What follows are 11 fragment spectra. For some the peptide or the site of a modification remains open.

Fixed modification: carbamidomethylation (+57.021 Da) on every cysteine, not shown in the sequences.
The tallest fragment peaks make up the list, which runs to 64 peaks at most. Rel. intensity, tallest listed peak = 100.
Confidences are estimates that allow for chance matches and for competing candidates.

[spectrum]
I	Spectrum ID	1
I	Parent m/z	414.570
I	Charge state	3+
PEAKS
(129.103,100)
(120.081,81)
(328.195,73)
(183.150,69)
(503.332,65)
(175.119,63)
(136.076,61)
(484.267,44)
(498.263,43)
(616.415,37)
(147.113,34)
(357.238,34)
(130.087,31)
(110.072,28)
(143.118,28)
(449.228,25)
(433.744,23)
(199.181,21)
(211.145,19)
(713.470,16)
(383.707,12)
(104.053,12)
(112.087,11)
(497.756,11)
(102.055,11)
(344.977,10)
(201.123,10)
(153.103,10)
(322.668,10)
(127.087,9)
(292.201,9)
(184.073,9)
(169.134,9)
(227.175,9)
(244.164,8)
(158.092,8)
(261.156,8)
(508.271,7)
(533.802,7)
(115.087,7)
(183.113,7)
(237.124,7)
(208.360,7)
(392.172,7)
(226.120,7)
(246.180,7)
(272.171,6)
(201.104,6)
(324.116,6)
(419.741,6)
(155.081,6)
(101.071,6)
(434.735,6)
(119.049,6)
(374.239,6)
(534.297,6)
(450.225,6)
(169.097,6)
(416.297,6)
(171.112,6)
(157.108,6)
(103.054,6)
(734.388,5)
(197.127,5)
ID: no reliable match

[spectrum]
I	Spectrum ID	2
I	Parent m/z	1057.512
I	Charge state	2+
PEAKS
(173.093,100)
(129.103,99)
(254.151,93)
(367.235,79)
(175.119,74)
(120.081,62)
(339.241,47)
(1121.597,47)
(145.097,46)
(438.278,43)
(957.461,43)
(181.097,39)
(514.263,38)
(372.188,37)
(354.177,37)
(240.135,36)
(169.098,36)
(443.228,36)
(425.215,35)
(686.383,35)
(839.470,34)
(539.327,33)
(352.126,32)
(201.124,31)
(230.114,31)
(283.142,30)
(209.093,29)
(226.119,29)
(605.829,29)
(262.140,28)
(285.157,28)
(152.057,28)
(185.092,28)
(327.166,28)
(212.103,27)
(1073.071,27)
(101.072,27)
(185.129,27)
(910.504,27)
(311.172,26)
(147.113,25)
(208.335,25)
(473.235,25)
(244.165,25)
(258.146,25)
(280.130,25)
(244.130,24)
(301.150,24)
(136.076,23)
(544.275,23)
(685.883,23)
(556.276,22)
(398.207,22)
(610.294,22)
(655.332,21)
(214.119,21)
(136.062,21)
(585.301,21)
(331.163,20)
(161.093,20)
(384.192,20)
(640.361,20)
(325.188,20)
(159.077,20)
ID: not identified

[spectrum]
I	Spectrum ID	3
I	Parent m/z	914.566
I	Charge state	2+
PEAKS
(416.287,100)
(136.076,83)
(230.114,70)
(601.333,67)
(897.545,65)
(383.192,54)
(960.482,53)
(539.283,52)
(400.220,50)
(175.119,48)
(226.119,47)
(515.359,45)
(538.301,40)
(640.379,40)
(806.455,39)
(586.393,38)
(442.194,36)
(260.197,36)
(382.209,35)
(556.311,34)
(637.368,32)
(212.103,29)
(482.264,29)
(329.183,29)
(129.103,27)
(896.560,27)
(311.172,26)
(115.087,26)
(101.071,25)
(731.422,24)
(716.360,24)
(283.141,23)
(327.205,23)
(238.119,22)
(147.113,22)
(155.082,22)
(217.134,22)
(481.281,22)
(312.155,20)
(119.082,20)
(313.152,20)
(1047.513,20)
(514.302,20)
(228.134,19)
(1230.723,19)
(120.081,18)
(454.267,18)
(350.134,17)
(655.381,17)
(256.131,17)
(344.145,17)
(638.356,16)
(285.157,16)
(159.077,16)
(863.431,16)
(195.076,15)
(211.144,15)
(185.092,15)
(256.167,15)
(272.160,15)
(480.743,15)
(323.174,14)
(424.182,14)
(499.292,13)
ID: none found

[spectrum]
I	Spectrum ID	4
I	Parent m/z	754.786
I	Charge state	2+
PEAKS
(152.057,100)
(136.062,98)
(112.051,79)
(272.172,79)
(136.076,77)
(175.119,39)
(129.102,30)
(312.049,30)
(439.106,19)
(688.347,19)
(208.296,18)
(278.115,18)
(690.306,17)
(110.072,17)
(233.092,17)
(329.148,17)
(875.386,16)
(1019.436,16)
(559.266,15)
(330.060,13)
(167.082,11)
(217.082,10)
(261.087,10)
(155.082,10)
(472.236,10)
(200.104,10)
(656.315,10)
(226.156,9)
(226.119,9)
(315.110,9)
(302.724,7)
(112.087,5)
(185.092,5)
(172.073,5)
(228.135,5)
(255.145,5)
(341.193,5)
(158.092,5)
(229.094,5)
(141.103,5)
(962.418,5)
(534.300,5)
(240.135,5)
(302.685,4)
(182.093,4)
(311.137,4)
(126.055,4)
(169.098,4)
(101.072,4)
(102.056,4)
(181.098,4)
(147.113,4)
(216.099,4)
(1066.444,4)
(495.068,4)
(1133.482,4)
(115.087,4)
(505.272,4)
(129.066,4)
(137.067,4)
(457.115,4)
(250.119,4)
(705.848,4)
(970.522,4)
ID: no peptide assigned

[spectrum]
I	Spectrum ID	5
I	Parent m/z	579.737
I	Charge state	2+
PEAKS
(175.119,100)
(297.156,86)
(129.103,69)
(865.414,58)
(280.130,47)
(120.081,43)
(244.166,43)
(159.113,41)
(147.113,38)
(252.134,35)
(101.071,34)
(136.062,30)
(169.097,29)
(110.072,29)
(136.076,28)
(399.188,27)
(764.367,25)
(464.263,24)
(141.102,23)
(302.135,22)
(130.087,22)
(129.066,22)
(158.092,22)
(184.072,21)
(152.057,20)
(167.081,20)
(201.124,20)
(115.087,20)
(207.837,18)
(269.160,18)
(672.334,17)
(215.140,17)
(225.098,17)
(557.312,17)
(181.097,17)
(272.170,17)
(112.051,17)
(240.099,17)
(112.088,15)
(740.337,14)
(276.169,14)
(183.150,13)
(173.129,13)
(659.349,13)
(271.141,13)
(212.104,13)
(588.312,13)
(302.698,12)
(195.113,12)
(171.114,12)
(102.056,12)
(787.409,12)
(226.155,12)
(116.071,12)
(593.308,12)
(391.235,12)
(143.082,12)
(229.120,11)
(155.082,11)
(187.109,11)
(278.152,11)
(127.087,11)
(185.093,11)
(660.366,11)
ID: SVS(ph)CGSAWPK
Assignment confidence: 50%
Runners-up: S(ph)VSCGSAWPK 10%
Fragment annotation (top candidate): y1-H2O (129.103); y1-NH3 (130.087); y1 (147.113); a2 (159.113); b2-H2O (169.097); b2 (187.109); y2-H2O (226.155); y2 (244.166); y5 (588.312)

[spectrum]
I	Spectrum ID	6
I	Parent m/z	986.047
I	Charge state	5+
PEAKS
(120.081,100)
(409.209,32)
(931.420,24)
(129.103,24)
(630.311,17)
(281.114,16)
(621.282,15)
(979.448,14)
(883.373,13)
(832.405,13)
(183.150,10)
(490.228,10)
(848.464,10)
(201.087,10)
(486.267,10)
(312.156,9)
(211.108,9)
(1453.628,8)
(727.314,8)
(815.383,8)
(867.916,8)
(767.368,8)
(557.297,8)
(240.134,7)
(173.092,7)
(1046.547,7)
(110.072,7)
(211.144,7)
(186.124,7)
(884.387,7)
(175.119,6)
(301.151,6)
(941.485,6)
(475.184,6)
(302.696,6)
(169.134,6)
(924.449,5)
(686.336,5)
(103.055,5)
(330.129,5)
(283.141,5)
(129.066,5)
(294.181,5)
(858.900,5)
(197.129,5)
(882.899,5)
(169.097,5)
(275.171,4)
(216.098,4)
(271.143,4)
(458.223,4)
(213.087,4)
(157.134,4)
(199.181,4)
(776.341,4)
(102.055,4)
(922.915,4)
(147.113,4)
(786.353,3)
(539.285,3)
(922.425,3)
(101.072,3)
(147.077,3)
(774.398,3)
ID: unknown

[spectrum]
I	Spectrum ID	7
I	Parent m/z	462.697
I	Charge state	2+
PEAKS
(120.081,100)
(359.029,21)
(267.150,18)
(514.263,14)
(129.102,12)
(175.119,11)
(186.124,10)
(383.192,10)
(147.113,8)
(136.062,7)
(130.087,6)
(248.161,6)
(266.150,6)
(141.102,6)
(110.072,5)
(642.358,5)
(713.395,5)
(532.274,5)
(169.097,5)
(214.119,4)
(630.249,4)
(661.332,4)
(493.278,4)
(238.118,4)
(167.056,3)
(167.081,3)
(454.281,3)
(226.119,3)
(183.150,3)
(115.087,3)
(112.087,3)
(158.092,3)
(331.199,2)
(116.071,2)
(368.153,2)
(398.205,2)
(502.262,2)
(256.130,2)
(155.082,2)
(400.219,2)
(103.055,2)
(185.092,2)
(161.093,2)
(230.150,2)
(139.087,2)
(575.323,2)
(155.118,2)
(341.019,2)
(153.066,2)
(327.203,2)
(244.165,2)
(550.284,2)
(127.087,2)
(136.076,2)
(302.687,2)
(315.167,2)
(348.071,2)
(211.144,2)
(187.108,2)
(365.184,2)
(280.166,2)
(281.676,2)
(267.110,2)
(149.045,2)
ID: FFGGST(ph)TK
Assignment confidence: 30%
Runners-up: FFGGS(ph)TTK 25%
Fragment annotation (top candidate): imm F (120.081); y1-H2O (129.102); y1-NH3 (130.087); y1 (147.113); y2-H2O (230.150); y2 (248.161); a2 (267.150); y3-H3PO4 (331.199); y6-H3PO4 (532.274); y6 (630.249)

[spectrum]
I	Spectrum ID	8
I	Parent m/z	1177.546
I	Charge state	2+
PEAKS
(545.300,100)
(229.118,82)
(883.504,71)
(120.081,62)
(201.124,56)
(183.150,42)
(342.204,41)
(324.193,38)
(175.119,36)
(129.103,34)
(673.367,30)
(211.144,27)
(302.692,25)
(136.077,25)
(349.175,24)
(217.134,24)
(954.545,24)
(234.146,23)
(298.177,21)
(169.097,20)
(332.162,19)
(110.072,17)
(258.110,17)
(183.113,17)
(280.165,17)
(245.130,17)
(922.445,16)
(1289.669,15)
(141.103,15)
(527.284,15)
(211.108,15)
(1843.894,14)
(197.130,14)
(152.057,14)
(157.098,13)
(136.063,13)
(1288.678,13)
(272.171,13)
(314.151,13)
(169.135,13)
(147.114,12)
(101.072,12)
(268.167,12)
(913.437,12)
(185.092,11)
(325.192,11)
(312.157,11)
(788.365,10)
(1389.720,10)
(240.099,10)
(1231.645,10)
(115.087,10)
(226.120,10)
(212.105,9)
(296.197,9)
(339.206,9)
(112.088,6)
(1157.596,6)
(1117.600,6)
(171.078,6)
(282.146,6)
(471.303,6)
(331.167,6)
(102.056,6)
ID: EVLAPFSMSHTNGRTT(ph)PVDSK
Assignment confidence: 65%
Runners-up: EVLAPFSMSHTNGRT(ph)TPVDSK 10%; EVLAPFSMSHT(ph)NGRTTPVDSK 5%
Fragment annotation (top candidate): a1 (102.056); imm H (110.072); imm R-NH3 (112.088); imm F (120.081); y1-H2O (129.103); internal AP-CO (141.103); y1 (147.114); internal AP (169.097); internal PV-CO (169.135); internal PV (197.130); a2 (201.124); b2-H2O (211.108); internal PF-CO (217.134); b2 (229.118); y2 (234.146); internal PF (245.130); internal PVD (312.157); internal PFS-H2O (314.151); b3-H2O (324.193); y3-H2O (331.167); internal PFS (332.162); b3 (342.204); y3 (349.175); y5-H2O (527.284); y5 (545.300); y17-H3PO4++ (922.445); y11-H3PO4 (1157.596); y17-H3PO4 (1843.894)

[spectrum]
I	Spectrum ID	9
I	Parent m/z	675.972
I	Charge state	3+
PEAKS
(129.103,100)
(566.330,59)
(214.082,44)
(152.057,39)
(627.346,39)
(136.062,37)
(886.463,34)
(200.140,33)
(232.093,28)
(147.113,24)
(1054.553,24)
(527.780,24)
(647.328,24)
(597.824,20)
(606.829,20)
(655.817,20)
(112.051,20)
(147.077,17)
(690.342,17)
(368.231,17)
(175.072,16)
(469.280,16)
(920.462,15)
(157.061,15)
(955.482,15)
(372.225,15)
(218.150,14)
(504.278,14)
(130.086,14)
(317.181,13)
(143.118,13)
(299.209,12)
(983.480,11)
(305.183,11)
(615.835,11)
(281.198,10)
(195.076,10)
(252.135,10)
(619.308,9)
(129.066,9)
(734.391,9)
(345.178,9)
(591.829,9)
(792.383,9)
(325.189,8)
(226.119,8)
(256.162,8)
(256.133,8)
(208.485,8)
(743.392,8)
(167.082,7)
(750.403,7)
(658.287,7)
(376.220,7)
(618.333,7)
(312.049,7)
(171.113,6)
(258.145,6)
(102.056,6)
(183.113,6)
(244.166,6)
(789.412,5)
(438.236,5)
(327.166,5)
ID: SSGLSSVPASRPS(ph)S(ph)PPPGAK
Assignment confidence: 30%
Runners-up: SSGLSSVPAS(ph)RPSS(ph)PPPGAK 20%; SSGLSS(ph)VPASRPSS(ph)PPPGAK 15%; SSGLSSVPAS(ph)RPS(ph)SPPPGAK 5%
Fragment annotation (top candidate): y1-H2O (129.103); y1-NH3 (130.086); a2 (147.077); y1 (147.113); b2-H2O (157.061); b2 (175.072); y2-H2O (200.140); b3-H2O (214.082); y2 (218.150); internal PGA (226.119); b3 (232.093); internal PPG (252.135); y3-NH3 (258.145); a4 (317.181); b4-H2O (327.166); b4 (345.178); y4 (372.225); y5 (469.280); y6 (566.330); y13-H3PO4++ (655.817); y16-H3PO4++ (792.383)

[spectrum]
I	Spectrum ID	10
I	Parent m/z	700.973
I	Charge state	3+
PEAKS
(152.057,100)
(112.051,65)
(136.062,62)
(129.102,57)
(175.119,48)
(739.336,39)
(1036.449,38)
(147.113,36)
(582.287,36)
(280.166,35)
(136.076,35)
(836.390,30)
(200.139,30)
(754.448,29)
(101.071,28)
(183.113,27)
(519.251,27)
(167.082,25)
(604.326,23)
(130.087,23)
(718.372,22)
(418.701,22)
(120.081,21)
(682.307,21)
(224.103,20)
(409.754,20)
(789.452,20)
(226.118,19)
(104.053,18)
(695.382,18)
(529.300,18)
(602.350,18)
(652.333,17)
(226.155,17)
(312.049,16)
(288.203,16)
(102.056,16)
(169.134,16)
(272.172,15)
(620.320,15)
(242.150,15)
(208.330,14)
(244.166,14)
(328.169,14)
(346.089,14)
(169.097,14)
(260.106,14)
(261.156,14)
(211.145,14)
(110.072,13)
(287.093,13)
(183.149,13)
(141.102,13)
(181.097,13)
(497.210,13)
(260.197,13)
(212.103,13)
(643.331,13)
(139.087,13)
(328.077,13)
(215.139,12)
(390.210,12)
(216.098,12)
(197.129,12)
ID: GSPPTASGALQMS(ph)PGYENTR
Assignment confidence: 90%
Fragment annotation: imm Q (101.071); imm E (102.056); imm M (104.053); imm Y (136.076); y1 (175.119); internal ASG (216.098); b3-H2O (224.103); internal GAL (242.150); y3 (390.210); y7++ (418.701); y4 (519.251); y6 (739.336); y7 (836.390); y9-H3PO4 (1036.449)

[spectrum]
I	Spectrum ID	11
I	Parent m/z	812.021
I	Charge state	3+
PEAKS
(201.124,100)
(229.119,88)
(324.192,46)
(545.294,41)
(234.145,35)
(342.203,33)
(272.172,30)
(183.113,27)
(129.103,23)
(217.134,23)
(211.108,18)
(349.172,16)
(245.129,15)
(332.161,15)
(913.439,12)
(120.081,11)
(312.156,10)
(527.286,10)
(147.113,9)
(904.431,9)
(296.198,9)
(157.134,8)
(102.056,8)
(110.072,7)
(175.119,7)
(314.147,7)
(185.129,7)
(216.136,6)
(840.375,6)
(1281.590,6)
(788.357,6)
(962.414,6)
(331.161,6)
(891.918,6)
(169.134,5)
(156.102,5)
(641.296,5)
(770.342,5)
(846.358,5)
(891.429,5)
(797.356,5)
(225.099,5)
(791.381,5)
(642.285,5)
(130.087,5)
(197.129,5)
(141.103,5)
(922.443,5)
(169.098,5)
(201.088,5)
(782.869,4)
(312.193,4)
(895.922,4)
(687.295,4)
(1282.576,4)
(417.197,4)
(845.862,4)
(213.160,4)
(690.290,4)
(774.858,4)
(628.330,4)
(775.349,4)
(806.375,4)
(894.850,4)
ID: EVLAPFS(ph)MSHTNGRTT(ph)PVDSK
Assignment confidence: 25%
Runners-up: EVLAPFSMS(ph)HTNGRTT(ph)PVDSK 20%; EVLAPFSMSHT(ph)NGRTT(ph)PVDSK 15%; EVLAPFSMSHTNGRT(ph)T(ph)PVDSK 10%
Fragment annotation (top candidate): a1 (102.056); imm H (110.072); imm F (120.081); y1-H2O (129.103); y1-NH3 (130.087); internal AP-CO (141.103); y1 (147.113); internal LA-CO (157.134); internal AP (169.098); internal PV-CO (169.134); internal LA (185.129); internal PV (197.129); a2 (201.124); b2-H2O (211.108); internal VL (213.160); y2-H2O (216.136); internal PF-CO (217.134); internal SH (225.099); b2 (229.119); y2 (234.145); internal PF (245.129); internal PVD (312.156); b3-H2O (324.192); y3-H2O (331.161); b3 (342.203); y3 (349.172); y5-H2O (527.286); y5 (545.294); y6-H3PO4 (628.330)

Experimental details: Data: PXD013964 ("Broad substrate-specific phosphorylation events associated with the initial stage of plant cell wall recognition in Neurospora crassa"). The sample was obtained from Neurospora crassa. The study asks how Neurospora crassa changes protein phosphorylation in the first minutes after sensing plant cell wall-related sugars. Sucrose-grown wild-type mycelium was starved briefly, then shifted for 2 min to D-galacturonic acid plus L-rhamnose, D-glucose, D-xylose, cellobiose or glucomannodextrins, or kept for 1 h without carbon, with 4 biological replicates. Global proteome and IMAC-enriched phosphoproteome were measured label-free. Enzyme: trypsin. Instrument: Q Exactive.